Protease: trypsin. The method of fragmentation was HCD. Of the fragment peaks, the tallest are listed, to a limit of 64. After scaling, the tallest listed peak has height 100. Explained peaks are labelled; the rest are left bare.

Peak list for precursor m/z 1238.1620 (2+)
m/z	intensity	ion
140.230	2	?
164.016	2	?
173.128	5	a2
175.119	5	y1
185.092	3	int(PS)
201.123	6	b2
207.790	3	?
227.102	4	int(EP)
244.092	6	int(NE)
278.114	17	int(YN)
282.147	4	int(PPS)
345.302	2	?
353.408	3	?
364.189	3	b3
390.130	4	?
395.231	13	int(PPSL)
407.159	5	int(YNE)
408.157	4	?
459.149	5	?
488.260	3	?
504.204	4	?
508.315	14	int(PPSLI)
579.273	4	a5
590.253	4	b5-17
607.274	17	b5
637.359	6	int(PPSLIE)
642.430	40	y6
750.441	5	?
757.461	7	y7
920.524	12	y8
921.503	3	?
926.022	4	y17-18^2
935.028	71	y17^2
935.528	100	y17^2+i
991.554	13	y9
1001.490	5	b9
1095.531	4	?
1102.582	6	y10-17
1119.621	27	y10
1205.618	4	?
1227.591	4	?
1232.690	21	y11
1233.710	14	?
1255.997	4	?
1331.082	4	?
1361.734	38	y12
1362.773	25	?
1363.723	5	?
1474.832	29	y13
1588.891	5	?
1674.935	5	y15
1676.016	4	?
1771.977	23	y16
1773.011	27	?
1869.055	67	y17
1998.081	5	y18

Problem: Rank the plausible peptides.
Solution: SLYNEPPSLIEIQAYDAGLILR (confidence 0.99)